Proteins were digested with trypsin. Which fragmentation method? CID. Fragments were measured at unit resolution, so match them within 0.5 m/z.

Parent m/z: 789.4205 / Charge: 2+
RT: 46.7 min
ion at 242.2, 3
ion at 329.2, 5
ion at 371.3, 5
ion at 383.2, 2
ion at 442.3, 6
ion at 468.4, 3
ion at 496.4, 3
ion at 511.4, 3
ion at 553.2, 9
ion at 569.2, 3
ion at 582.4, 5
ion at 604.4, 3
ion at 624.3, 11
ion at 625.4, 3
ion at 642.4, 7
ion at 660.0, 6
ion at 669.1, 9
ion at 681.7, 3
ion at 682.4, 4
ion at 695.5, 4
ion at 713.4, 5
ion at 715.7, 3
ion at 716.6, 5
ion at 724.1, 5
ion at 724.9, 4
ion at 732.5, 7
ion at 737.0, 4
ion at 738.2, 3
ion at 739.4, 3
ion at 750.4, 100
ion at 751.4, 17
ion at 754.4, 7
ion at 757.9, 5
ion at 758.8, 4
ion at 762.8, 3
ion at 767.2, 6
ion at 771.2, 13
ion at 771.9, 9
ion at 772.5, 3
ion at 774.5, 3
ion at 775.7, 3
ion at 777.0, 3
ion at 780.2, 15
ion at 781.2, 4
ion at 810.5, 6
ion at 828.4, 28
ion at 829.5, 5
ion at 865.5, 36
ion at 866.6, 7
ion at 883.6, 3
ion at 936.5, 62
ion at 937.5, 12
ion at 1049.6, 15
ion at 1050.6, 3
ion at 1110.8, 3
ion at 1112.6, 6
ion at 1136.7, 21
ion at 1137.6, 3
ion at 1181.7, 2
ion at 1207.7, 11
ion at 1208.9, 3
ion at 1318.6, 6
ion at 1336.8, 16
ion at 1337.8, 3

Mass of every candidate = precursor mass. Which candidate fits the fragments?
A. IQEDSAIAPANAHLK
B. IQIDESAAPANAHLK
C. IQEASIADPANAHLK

Select C (IQEASIADPANAHLK).

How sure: high, 99%
Fragment ions:
mz,ion
750.4,y7
936.5,y9
865.5,y8
828.4,b8
1136.7,y11
751.4,y7 isotope
1336.8,y13
780.2,parent-H2O 2+
1049.6,y10
937.5,y9 isotope
1207.7,y12
624.3,b6-H2O
669.1,y13 2+
866.6,y8 isotope
642.4,b6
442.3,b4
1318.6,b13
810.5,b8-H2O
371.3,b3
829.5,b8 isotope
713.4,b7
582.4,y5
695.5,b7-H2O
1337.8,y13 isotope
1208.9,y12 isotope
242.2,b2
604.4,y12 2+
468.4,y4
1050.6,y10 isotope
1137.6,y11 isotope
511.4,b5-H2O
1181.7,b12